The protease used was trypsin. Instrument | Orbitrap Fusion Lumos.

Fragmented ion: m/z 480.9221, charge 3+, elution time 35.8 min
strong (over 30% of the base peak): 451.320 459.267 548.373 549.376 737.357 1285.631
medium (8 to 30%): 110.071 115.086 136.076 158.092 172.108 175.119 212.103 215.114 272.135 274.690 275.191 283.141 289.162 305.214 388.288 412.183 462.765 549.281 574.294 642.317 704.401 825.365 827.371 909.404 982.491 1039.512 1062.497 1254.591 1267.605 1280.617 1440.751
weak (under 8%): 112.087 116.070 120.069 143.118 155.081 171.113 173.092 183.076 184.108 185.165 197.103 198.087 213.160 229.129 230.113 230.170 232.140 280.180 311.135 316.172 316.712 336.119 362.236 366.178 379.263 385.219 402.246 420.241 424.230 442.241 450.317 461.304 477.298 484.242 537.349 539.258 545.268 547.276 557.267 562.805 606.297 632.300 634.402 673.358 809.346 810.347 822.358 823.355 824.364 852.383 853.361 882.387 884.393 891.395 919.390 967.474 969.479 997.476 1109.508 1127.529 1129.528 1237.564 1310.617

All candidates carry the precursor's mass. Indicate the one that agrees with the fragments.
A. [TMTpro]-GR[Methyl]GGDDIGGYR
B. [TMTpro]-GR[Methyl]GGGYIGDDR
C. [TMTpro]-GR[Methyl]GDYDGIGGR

It's C: [TMTpro]-GR[Methyl]GDYDGIGGR.

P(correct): 0.90
Peaks accounted for: 175.12 is y1 | 232.14 is y2 | 289.16 is y3 | 402.25 is y4 | 459.27 is y5 | 574.29 is y6 | 737.36 is y7 | 852.38 is y8 | 909.40 is y9 | 362.24 is b1 | 704.40 is b4 | 982.49 is b6 | 1039.51 is b7 | 158.09 is y1-NH3 | 215.11 is y2-NH3 | 272.14 is y3-NH3 | 385.22 is y4-NH3 | 442.24 is y5-NH3 | 557.27 is y6-NH3 | 891.40 is y9-H2O | 1062.50 is y10-NH3 | 1440.75 is precursor | 336.12 is internal-GDY | 112.09 is imm(R-NH3) | 136.08 is imm(Y) | 305.21 is tag ion